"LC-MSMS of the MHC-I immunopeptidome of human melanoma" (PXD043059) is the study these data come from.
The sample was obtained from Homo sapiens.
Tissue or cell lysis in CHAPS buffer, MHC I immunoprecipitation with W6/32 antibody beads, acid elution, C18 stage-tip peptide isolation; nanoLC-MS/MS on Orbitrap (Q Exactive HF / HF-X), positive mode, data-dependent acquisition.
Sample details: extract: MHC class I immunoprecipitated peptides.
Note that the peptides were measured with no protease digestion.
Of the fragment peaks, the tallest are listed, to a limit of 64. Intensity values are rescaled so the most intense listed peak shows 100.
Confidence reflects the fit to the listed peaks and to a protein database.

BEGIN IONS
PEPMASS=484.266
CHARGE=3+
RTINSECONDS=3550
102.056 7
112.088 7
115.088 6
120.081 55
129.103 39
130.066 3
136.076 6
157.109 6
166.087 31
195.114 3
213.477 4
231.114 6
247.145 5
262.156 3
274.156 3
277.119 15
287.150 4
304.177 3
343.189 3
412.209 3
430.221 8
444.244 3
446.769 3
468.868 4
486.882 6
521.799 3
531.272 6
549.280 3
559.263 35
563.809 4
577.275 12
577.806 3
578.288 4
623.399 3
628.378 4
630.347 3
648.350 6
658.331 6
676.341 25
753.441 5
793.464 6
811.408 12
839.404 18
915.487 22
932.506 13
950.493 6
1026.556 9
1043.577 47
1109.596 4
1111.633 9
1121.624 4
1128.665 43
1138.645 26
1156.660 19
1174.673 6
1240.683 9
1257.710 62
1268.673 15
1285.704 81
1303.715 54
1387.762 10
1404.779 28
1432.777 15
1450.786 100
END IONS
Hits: {"RWSEVTRKLEF": "99%"}
Mods: none
Elemental formula: C66H103N19O18
Share of listed intensity explained: 62%
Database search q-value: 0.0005
Protein match: Kinesin-like protein KIF13B (KIF13B, Q9NQT8)
Protein positions: 981-991
Order taken from the database: R1-W2, T6-R7
What each peak is:
y1 +F 166.087
y6 793.464
y7++ +V 446.769
b2 +RW 343.189
b3 +S 430.221
b4 +E 559.263
b5 +V 658.331
b7 +TR 915.487
b8 +K 1043.577
b9 +L 1156.660
b10 +E 1285.704
y2-H2O 277.119
b3-H2O 412.209
b8-NH3 1026.556
b9-H2O 1138.645
b10-NH3 1268.673
a4 531.272
a9 1128.665
a10 1257.710
parent 1450.786
E immonium 102.056
R-NH3 immonium 112.088
F immonium 120.081